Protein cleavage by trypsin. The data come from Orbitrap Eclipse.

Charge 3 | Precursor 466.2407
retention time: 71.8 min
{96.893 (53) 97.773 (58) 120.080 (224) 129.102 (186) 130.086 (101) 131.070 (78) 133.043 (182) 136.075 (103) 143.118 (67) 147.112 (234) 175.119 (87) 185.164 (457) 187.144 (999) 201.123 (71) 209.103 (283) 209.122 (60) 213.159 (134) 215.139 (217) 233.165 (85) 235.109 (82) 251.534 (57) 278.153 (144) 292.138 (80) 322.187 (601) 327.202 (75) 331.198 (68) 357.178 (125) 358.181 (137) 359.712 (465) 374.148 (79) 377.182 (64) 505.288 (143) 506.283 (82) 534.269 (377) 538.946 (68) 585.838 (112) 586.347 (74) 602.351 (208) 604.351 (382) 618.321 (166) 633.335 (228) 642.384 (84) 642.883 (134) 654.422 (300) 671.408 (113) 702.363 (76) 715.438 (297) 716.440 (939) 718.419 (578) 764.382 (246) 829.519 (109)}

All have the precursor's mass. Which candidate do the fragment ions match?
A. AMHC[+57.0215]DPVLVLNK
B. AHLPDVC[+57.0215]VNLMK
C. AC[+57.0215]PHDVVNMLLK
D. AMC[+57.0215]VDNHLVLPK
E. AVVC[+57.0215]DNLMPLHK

B fits best.

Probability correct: 0.99
Fragment matches:
- y1-H2O, 129.102
- y1-NH3, 130.086
- imm(C(cam)), 133.043
- y1, 147.112
- b2, 209.103
- y2, 278.153
- b3, 322.187
- int. VNL, 327.202
- int. C[+57.0215]VN, 374.148
- y4, 505.288
- b5, 534.269
- y5, 604.351
- b6, 633.335
- y6, 764.382